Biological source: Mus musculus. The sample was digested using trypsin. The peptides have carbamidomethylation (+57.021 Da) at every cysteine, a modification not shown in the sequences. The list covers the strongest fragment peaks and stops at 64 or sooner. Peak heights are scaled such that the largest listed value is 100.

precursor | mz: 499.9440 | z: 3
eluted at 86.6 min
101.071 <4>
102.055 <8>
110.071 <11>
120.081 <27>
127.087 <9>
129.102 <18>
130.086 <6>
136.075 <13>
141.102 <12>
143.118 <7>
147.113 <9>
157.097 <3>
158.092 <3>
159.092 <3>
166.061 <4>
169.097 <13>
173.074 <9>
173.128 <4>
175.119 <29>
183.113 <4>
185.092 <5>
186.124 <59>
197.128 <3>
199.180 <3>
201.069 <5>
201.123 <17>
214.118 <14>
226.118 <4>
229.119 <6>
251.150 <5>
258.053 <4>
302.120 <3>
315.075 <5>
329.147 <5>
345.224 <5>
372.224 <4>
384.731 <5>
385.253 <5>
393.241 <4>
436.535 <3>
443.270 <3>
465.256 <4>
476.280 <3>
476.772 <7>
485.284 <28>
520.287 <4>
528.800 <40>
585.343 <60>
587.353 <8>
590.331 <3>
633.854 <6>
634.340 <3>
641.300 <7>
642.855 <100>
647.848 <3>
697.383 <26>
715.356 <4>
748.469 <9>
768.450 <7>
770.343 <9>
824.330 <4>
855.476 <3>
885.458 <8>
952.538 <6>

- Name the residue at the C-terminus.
  Arginine, i.e. R.

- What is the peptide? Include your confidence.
  NVDISPSPFRPLR
Estimated confidence: confident, 99%

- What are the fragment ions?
  642.855 -> y11++, 585.343 -> y10++, 186.124 -> a2, 528.800 -> y9++, 175.119 -> y1, 485.284 -> y8++, 120.081 -> F immonium, 201.123 -> internal IS, 214.118 -> b2, 768.450 -> y6-NH3, 476.772 -> y8-NH3++, 952.538 -> y8-NH3, 229.119 -> internal DI, 633.854 -> y11-H2O++, 329.147 -> b3, 384.731 -> y6-NH3++, 185.092 -> internal SP, 385.253 -> y3, 183.113 -> internal IS-H2O, 520.287 -> y9-NH3++, 173.128 -> internal IS-CO, 393.241 -> y6++, 634.340 -> y11-NH3++, 855.476 -> y7-NH3, 157.097 -> internal SP-CO, 476.280 -> y8-H2O++, 158.092 -> y1-NH3